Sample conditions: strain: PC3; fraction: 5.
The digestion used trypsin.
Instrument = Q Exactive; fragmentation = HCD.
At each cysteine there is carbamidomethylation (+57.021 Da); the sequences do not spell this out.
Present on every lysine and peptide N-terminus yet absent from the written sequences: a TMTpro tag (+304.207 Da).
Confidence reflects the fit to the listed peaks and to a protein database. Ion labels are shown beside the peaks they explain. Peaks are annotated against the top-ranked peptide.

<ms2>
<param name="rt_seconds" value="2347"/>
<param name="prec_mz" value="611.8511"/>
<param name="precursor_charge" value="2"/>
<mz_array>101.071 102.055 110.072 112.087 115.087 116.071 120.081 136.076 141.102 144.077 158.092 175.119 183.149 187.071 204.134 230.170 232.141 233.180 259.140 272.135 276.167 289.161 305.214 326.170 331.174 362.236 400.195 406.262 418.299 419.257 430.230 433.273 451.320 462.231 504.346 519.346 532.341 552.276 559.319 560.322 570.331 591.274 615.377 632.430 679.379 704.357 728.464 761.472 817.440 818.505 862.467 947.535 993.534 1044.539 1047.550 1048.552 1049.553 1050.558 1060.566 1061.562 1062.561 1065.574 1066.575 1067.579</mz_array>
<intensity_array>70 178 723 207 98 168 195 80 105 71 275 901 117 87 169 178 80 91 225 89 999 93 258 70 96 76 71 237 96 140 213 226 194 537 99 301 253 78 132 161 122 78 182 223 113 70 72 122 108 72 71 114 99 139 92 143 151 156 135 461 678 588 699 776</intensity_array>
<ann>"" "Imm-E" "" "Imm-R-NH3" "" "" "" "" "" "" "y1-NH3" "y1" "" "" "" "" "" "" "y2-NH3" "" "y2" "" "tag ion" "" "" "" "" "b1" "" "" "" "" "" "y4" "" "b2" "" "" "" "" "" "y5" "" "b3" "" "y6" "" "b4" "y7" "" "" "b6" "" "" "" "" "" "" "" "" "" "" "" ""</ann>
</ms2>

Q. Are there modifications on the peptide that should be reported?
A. No, there is none to report.

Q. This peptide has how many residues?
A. Length: 8 residues.

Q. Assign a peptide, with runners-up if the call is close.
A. TLLEGETR
Probability: 0.99

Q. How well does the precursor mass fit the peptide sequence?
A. The deviation from the calculated m/z of 611.8518 is -1.1 ppm.

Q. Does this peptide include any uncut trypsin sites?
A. No.

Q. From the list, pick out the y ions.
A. y1, y2, y4, y5, y6 and y7.